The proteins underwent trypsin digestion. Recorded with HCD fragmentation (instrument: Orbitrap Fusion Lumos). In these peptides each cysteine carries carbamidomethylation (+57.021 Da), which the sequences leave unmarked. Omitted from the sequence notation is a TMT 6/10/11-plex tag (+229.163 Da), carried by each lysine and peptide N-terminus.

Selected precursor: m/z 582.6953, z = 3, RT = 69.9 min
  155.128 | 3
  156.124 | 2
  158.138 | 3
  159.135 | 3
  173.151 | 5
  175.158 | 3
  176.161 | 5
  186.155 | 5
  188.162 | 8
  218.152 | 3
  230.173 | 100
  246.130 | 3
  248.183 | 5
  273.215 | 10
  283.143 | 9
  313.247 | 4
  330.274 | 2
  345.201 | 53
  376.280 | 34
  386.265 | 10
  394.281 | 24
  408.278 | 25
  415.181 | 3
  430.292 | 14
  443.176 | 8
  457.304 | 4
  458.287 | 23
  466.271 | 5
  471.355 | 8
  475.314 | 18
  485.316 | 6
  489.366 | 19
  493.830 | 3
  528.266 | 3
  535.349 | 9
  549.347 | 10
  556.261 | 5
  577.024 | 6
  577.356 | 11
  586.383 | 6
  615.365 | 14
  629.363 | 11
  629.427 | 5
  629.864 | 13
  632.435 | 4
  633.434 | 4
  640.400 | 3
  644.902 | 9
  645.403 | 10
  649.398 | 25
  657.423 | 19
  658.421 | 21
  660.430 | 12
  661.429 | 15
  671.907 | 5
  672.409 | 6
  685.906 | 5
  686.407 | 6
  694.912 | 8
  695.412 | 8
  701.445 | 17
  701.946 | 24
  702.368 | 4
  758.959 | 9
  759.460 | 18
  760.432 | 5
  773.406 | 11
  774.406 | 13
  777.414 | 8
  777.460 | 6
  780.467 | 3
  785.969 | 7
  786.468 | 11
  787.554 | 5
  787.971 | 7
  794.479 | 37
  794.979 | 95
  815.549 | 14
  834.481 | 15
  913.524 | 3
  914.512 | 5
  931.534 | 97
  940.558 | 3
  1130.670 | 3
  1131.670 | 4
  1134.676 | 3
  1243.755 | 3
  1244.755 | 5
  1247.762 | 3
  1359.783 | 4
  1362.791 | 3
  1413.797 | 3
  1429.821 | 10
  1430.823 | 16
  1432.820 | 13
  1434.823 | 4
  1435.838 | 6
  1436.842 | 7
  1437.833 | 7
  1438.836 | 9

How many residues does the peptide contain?
9 residues in total.

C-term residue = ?
It is lysine (K).

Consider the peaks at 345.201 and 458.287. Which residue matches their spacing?
The interval measures 113.086 and matches leucine or isoleucine (L/I), residue mass 113.084.

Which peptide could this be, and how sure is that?
DLKPGQCLK
Est. probability: 99%

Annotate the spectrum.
{"y1": 376.280, "y2": 489.366, "y3": 649.398, "y4": 777.460, "y5": 834.481, "y6": 931.534, "y6(2+)": 466.271, "y7(2+)": 644.902, "y8(2+)": 701.445, "b1": 345.201, "b2": 458.287, "b3": 815.549, "b3(2+)": 408.278, "b5(2+)": 485.316, "b6(2+)": 549.347, "b7(2+)": 629.363, "b8(2+)": 685.906, "y2-H2O": 471.355, "y4-NH3": 760.432, "y6-NH3": 914.512, "a2": 430.292, "a3": 787.554, "precursor-NH3(3+)": 577.024, "PGQ internal": 283.143, "PGQC internal": 443.176, "PGQCL internal": 556.261, "intact tag": 230.173, "precursor-NH3(3+) iso1": 577.356, "b7(2+) iso1": 629.864, "y7(2+) iso1": 645.403, "b8(2+) iso1": 686.407, "y8(2+) iso1": 701.946}

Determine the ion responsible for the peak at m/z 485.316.
mz=485.316; ion=b5(2+); description=the first 5 residues (DLKPG), charge 2+

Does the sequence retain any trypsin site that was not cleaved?
No.

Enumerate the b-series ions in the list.
b1, b2, b3, b5, b6, b7 and b8.

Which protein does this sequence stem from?
Flagellar Assembly Protein A N-terminal region domain-containing protein (Dhaf_4099, B8FTL6), residues 392 to 400.